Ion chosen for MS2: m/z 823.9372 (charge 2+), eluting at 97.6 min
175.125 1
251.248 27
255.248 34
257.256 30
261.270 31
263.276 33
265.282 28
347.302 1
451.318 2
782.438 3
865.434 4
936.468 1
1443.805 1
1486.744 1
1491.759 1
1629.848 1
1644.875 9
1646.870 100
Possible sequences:
1. [TMTpro]-GMGSLDAMEK[TMTpro]: 0.90
Modifications: a TMTpro tag on the N-terminus and a TMTpro tag on K10 | Backbone bonds with an ion: 3 of 9 | Measured neutral mass: 1645.860 Da | Residues whose order the peaks leave open: G1-D6, M8-E9
Annotated peaks:
1646.870: p
865.434: b6
782.438: y4
451.318: y1
936.468: b7

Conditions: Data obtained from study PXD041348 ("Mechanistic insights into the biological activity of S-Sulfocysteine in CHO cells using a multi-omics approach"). Biological source: Cricetulus griseus. Digestion protease: trypsin. Data acquired on timsTOF Pro.